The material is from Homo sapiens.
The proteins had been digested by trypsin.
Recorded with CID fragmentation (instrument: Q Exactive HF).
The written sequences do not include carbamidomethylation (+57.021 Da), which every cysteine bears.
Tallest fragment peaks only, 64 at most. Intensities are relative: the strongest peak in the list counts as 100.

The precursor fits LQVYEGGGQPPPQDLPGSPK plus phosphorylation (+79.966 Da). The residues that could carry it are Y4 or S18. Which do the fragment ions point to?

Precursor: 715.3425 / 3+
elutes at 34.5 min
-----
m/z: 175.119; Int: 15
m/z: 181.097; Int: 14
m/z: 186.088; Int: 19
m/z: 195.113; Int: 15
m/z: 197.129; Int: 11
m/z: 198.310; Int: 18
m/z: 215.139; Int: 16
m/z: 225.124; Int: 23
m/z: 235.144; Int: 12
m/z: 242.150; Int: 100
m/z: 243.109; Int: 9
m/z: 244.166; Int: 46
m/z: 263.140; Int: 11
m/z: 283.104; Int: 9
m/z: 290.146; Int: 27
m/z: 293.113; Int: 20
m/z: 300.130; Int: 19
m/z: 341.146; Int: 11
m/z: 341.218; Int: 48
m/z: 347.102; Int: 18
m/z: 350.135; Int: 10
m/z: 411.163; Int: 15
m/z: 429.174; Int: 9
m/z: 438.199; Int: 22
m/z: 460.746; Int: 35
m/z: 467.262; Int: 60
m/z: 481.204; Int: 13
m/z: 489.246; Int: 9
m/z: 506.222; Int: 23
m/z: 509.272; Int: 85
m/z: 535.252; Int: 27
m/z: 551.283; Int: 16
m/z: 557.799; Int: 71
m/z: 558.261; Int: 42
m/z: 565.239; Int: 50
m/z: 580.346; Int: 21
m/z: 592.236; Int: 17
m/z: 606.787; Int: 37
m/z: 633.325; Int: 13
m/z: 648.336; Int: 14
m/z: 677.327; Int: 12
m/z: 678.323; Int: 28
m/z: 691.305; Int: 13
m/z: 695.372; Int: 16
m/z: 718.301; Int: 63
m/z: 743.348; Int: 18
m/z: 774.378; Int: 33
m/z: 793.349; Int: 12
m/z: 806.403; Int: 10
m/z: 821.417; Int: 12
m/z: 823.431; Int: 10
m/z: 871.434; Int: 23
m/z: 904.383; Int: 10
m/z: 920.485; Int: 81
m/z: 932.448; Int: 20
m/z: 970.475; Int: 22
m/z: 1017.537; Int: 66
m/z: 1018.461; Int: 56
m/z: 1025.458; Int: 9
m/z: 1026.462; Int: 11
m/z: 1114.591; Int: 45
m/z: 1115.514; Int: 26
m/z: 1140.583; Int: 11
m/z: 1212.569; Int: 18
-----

Answer: S18 (LQVYEGGGQPPPQDLPGS(+79.97)PK). Ion(s) y10^2 at 558.261, y5 at 565.239 and y9 at 1018.461: match for S18, no match for Y4.

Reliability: confident
Ion assignments: internal GQ 186.088 | internal PP 195.113 | b2-NH3 225.124 | internal VY-CO 235.144 | b2 242.150 | internal GGQ 243.109 | y2 244.166 | internal VY 263.140 | internal YE 293.113 | internal GGGQ 300.130 | internal PQD 341.146 | b3 341.218 | internal YEG 350.135 | y3 411.163 | internal PPQD 438.199 | y9-H3PO4^2 460.746 | y5-H3PO4 467.262 | y10-H3PO4^2 509.272 | internal PPPQD 535.252 | internal PPQDL 551.283 | y11-H3PO4^2 557.799 | y10^2 558.261 | y5 565.239 | y6-H3PO4 580.346 | y11^2 606.787 | b5 633.325 | internal PPPQDL 648.336 | y6 678.323 | y7-H3PO4 695.372 | y7 793.349 | y8-H3PO4 823.431 | y8-NH3 904.383 | y9-H3PO4 920.485 | b9 932.448 | y10-H3PO4 1017.537 | y9 1018.461 | y11-H3PO4 1114.591 | y10 1115.514 | y11 1212.569